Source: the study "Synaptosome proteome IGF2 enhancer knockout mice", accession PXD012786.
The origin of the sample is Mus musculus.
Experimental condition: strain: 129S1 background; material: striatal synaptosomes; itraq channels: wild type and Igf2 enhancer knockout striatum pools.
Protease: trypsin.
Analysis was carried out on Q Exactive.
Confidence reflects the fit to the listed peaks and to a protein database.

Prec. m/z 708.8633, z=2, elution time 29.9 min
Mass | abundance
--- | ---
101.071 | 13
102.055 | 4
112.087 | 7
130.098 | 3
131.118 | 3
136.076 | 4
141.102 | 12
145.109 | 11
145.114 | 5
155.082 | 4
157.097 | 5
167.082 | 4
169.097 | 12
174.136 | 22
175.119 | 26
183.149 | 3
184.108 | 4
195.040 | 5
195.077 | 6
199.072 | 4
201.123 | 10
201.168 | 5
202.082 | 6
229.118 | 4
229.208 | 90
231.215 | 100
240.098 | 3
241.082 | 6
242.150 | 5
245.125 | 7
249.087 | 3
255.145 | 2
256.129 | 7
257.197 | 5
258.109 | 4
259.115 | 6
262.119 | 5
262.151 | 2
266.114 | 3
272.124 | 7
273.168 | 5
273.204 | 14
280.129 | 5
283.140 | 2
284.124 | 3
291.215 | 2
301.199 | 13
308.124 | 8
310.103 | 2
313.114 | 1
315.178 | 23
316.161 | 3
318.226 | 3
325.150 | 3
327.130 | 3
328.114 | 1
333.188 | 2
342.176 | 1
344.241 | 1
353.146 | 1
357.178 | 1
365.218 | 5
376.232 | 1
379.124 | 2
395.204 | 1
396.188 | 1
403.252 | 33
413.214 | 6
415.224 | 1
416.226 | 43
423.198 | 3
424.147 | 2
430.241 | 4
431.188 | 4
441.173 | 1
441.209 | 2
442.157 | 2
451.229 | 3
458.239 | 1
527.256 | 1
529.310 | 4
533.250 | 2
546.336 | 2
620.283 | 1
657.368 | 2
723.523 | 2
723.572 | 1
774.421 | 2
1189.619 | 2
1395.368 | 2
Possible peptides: {"(itraq4)-GVDLQESNPASR": "confident"}
Elemental formula: C55[13C]3H97N18[15N]O22 | Theoretical neutral mass: 1415.7127 Da | Backbone bonds with an ion: 9 of 11 | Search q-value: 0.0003 | Observed mass: 1415.712 Da
Interpreted peaks: {"101.071": "Imm-Q", "102.055": "Imm-E", "112.087": "Imm-R-NH3", "145.109": "intact tag", "174.136": "a1", "175.119": "y1", "245.125": "y2-NH3", "256.129": "internal-PAS", "262.151": "y2", "273.204": "a2", "283.140": "internal-NPA", "301.199": "b2", "315.178": "y3-H2O", "316.161": "y6²⁺", "333.188": "y3", "357.178": "internal-DLQ", "413.214": "y4-NH3", "416.226": "b3", "430.241": "y4", "527.256": "y5-NH3", "529.310": "b4", "657.368": "b5"}